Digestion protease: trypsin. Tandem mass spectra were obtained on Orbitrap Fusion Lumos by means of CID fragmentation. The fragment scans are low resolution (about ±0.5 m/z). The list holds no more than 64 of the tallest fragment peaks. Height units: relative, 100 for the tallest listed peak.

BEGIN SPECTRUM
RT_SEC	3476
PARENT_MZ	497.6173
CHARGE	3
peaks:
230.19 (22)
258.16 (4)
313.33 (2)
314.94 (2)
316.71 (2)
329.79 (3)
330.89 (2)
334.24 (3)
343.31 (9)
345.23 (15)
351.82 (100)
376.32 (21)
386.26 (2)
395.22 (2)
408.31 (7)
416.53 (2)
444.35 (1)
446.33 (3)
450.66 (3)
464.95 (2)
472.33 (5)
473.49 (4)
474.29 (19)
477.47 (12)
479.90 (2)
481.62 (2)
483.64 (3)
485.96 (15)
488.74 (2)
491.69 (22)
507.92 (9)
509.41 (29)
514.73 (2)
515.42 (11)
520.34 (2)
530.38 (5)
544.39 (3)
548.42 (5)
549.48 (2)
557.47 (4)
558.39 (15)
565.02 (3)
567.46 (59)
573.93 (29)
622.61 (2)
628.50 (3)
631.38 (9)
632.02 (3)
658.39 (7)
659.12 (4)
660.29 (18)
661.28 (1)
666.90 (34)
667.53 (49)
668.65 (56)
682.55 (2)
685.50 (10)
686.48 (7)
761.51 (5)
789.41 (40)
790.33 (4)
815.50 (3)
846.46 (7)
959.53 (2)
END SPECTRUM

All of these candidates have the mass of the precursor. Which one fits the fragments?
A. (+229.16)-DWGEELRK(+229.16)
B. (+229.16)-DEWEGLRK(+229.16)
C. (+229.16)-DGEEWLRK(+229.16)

(B)
A count of matched b and y ions gives 6 for A, 12 for B and 8 for C.

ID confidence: 0.99
Explained peaks:
- 376.32: y1
- 351.82: y4 2+
- 416.53: y5 2+
- 509.41: y6 2+
- 573.93: y7 2+
- 345.23: b1
- 474.29: b2
- 660.29: b3
- 789.41: b4
- 395.22: b4 2+
- 846.46: b5
- 959.53: b6
- 558.39: b7 2+
- 515.42: y2-NH3
- 628.50: y3-NH3
- 685.50: y4-NH3
- 446.33: a2
- 491.69: precursor-H2O 3+
- 661.28: b3 isotope
- 790.33: b4 isotope